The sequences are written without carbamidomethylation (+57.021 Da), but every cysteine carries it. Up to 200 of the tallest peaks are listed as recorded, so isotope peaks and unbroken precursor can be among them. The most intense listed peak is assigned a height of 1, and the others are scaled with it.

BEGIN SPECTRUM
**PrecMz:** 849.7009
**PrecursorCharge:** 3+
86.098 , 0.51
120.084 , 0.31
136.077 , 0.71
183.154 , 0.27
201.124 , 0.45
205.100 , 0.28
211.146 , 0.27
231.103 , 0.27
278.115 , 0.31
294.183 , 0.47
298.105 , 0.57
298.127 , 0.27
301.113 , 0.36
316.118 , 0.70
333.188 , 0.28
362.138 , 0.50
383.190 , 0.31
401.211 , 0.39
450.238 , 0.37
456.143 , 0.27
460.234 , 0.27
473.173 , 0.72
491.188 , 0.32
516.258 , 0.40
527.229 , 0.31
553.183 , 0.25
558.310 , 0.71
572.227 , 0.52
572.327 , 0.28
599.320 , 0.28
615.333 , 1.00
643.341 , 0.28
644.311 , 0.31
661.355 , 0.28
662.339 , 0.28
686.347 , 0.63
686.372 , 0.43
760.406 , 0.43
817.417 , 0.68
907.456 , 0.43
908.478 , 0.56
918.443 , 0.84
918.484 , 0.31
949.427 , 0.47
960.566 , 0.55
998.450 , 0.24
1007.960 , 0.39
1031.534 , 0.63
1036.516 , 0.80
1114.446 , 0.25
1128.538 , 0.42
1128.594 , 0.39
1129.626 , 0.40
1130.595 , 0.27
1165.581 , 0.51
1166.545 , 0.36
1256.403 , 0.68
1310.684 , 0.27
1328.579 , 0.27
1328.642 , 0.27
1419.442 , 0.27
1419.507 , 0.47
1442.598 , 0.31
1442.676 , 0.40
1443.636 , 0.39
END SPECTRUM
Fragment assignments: 333.188 = y2 +WK, 558.310 = y4 +PQ, 615.333 = y5 +G, 686.372 = y6 +A, 817.417 = y7 +M, 918.443 = y8 +T, 1031.534 = y9 +L, 1128.594 = y10 +P, 362.138 = b3 +MTE, 491.188 = b4 +E, 1256.403 = b11, 1419.507 = b12 +Y, 473.173 = b4-18, 205.100 = a2, 86.098 = Imm-L/I, 120.084 = Imm-F, 136.077 = Imm-Y
Peptide candidates:
* MTEEFDEDSGDYPLTMAGPQWK [0.99]
Chemical formula: C111H159N25O40S2
Calculated mass: 2546.0618 Da
Precursor error: +7.5 ppm
Matched intensity: 34%
Bonds covered: 11 of 21
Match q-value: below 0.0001

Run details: Organism: Homo sapiens. The sample: material: induced pluripotent stem cells; strain: 32R1-P32. The digesting enzyme was trypsin. Instrument for these spectra: TripleTOF 5600.